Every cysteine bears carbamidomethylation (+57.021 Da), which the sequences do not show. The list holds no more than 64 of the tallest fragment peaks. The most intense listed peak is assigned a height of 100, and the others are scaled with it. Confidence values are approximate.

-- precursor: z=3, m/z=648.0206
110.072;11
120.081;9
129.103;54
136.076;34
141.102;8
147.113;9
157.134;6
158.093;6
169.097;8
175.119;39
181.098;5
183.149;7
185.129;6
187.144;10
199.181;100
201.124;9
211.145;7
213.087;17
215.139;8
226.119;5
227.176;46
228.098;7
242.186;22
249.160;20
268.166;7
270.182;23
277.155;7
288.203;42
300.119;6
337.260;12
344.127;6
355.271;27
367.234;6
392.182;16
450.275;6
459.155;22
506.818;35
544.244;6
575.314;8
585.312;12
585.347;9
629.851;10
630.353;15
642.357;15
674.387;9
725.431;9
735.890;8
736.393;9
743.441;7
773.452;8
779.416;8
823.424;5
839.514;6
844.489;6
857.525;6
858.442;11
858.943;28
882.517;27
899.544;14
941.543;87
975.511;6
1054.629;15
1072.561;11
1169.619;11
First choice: IIASSPDMDLPTVSALRR [strong, 90%]
Chemical formula: C83H144N24O27S
Calculated monoisotopic mass: 1941.0353 Da
Precursor error: +2.4 ppm
Share of listed intensity explained: 36%
Cleavages seen: 6 of 17
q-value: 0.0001
Neutral mass: 1941.040 Da
Order taken from the database: A3-S5, P6-D7, M8-D9, P11-R17
Fragment assignments: y1-NH3 (158.093) | y1 (175.119) | a2 (199.181) | b2 (227.176) | internal SPD (300.119) | internal PDM (344.127) | b4-H2O (367.234) | y8^2 (450.275) | internal PDMD (459.155) | y9^2 (506.818) | y5-NH3 (585.347) | y11^2 (629.851) | y11^2 isotope (630.353) | y13^2 (735.890) | y13^2 isotope (736.393) | y16^2 (858.442) | y8-NH3 (882.517) | y8 (899.544)

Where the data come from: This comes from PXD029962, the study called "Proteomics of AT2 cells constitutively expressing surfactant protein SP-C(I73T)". Species of origin: Mus musculus. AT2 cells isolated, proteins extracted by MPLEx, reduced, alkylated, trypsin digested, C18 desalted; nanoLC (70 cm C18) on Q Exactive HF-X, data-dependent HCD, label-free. The sample: strain: C57BL/6J; material: isolated lung alveolar type 2 cells; genotype: wild type (WT/CreERT). Enzymatic digestion was performed using trypsin. Ions fragmented via HCD.